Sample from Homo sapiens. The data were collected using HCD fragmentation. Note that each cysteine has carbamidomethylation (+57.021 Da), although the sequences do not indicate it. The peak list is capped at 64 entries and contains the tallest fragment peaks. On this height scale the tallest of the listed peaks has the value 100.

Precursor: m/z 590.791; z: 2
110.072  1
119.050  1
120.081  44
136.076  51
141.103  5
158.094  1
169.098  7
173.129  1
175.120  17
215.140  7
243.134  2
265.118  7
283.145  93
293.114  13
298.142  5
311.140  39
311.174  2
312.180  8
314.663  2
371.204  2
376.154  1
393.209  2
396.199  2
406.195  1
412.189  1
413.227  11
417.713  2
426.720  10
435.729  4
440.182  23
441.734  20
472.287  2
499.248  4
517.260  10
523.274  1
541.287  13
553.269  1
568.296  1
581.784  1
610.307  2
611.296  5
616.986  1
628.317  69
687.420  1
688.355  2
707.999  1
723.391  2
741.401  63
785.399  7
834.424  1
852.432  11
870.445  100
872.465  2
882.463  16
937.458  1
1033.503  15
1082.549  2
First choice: FYELSQTHR (confidence 0.99)
Elemental formula: C53H77N15O16
Share of listed intensity explained: 88%
Cleavages seen: 8 of 8
Order taken from the database: none
Ion assignments:
m/z 870.45: y7
m/z 283.15: a2
m/z 628.32: y5
m/z 741.40: y6
m/z 136.08: imm Y
m/z 120.08: imm F
m/z 311.14: b2
m/z 440.18: b3
m/z 175.12: y1
m/z 1033.50: y8
m/z 293.11: internal-YE
m/z 541.29: y4
m/z 852.43: y7-H2O
m/z 413.23: y3
m/z 517.26: y8++
m/z 426.72: y7-H2O++
m/z 312.18: y2
m/z 215.14: internal-EL-CO
m/z 265.12: internal-YE-CO
m/z 611.30: y5-NH3
m/z 435.73: y7++
m/z 610.31: y5-H2O
m/z 314.66: y5++
m/z 723.39: y6-H2O
m/z 371.20: y6++
m/z 396.20: y3-NH3
m/z 243.13: internal-EL
m/z 553.27: b4
m/z 523.27: y4-H2O
m/z 412.19: a3
m/z 110.07: imm H
m/z 581.78: p-H2O++
m/z 158.09: y1-NH3